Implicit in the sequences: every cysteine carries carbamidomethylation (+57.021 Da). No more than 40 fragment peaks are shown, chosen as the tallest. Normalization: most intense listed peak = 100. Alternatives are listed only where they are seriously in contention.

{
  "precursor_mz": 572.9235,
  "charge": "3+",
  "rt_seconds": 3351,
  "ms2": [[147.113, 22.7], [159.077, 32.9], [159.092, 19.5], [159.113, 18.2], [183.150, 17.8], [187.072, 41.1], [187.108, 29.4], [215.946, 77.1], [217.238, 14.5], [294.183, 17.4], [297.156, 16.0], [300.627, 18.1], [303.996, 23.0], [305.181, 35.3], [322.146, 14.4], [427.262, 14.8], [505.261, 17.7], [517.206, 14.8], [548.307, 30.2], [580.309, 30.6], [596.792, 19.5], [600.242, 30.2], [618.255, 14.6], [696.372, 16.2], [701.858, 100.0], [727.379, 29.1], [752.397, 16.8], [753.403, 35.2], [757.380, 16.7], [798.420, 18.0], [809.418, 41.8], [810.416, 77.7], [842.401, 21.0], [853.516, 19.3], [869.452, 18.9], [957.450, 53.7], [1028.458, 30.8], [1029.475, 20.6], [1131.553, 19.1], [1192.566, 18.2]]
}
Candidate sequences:
#1 PSQGM(ox)TAADDFFQGTK, probability 0.75
#2 P(ox)SQGMTAADDFFQGTK, probability 0.20
The site of the modification is ambiguous.
Protein match: Dihydropyrimidinase-related protein 1 (CRMP1, A0AAA9TEG5)
Residues: 193-208
Taxon: Bos taurus
Annotated peaks for the leading candidate:
147.113	y1 +K
305.181	y3 +GT
580.309	y5 +FQ
727.379	y6 +F
842.401	y7 +D
1028.458	y9 +AD
517.206	b5
618.255	b6 +T
600.242	b6-18

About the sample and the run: In terms of species, the sample is from Bos taurus. The study asks how a high versus moderate plane of nutrition from 2 to 12 weeks of age affects the proteome of the hypothalamic arcuate nucleus in dairy bull calves, in the context of earlier reproductive development. Arcuate nucleus tissue was collected at 12 weeks of age from calves in both diet groups and analysed by label-free proteomics, alongside miRNA and mRNA sequencing. Experimental condition: material: hypothalamic arcuate nucleus. For digestion, trypsin was used. Precursors were fragmented using HCD; instrument: Q Exactive HF.